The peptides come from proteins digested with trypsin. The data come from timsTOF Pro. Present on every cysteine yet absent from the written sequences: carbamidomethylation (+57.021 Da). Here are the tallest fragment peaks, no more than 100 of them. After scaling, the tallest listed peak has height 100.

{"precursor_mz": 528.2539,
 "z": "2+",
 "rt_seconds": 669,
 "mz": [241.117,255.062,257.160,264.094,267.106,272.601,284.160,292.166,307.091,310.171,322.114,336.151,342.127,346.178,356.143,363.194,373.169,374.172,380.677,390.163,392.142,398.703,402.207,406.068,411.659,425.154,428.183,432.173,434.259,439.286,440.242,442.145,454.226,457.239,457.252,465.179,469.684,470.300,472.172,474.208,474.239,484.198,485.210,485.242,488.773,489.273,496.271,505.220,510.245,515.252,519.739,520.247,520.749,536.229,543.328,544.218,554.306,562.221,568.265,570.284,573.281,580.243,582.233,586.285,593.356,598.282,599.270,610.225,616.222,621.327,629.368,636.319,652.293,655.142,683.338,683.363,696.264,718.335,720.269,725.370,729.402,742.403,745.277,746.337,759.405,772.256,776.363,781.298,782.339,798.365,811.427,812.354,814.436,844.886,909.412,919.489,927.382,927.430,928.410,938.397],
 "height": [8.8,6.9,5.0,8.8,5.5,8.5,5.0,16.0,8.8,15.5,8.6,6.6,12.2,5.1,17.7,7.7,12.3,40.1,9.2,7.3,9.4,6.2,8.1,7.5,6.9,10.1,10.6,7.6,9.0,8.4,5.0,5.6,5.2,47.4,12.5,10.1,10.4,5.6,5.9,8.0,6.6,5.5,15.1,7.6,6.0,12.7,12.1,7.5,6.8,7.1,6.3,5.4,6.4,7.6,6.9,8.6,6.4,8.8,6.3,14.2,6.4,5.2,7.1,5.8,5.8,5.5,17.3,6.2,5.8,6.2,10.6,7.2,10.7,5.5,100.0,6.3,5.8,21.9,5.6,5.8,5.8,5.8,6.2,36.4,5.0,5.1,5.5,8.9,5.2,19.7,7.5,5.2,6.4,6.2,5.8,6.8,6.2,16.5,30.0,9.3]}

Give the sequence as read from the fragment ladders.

The precursor sits at m/z 528.2539 with charge 2+, so the neutral mass is 1054.493 Da.

Starting from water plus a proton (19.018), the y series reads from the C-terminus:
y2 310.171: +291.153 = a gap consistent with K + Y
y3 457.239: +147.068 = F
y4 586.285: +129.046 = E
y5 683.338: +97.053 = P
y6 798.365: +115.027 = D
Gap between the last y ion and the whole peptide (MH+): 257.14 = a gap consistent with A + W, or E + K, or R + T

Series: b; read from: N-terminus; start: a proton (1.007):
b ion 373.169: +372.162 = maybe W + W
b ion 599.270: +226.101 = a gap consistent with E + P
b ion 746.337: +147.067 = F
b ion 909.412: +163.075 = Y
End of the b ladder to MH+ - H2O: 128.08 = K

Combined: {257.14}DPEFYK. These steps give only the mass of each gap.

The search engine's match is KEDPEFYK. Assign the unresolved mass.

257.14 = KE (calculated 257.138)
The whole peptide comes to 1054.497 Da, against 1054.493 measured.

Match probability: 0.99
Assigned peaks: 683.338 [y5] | 457.239 [y3] | 374.172 [int. PEF] | 746.337 [b6] | 718.335 [a6] | 798.365 [y6] | 356.143 [b3-NH3] | 599.270 [b5] | 292.166 [y2-H2O] | 310.171 [y2] | 373.169 [b3] | 342.127 [int. EDP] | 241.117 [b2-NH3] | 582.233 [b5-NH3] | 519.739 [precursor-NH3++] | 568.265 [y4-H2O] | 586.285 [y4] | 909.412 [b7]